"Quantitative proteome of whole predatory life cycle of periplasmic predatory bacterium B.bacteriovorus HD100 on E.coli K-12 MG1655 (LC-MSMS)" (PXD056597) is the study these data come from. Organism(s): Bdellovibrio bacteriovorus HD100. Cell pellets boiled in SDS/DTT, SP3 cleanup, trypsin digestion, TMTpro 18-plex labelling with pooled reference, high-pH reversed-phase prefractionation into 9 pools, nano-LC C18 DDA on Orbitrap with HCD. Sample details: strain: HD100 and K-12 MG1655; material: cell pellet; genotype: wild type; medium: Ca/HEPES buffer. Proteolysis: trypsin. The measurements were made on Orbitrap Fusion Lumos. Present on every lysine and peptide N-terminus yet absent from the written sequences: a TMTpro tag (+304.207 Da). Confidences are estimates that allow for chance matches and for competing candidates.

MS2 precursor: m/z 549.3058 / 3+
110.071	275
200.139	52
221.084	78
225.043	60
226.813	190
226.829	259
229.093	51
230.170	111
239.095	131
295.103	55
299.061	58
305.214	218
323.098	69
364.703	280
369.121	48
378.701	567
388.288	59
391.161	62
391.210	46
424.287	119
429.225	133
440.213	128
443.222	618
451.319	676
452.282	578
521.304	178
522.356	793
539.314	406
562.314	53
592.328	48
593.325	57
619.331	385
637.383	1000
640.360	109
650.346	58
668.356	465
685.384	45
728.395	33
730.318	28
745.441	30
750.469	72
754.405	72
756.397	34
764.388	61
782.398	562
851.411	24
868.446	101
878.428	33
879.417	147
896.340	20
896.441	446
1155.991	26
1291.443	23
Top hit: FSENNLDAK (99%)
Modifications: only the fixed ones | Chemical formula: C60[13C]14H118N14[15N]4O23 | Calculated mass: 1644.8968 Da | Precursor error: -0.8 ppm | Share of listed intensity explained: 60% | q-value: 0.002 | Protein match: Putative N-acetylneuraminic acid synthetase (neuB, Q6MMF1) | Measured neutral mass: 1644.896 Da | Residues whose order the peaks leave open: none
Marked peaks: y1 451.319; y2 522.356; y3 637.383; y4 750.469; b1 452.282; b2 539.314; b3 668.356; b4 782.398; b5 896.441; b2-H2O 521.304; b3-H2O 650.346; b4-H2O 764.388; b5-H2O 878.428; b5-NH3 879.417; a1 424.287; a3 640.360; a4 754.405; a5 868.446; int NN 229.093; intact tag 305.214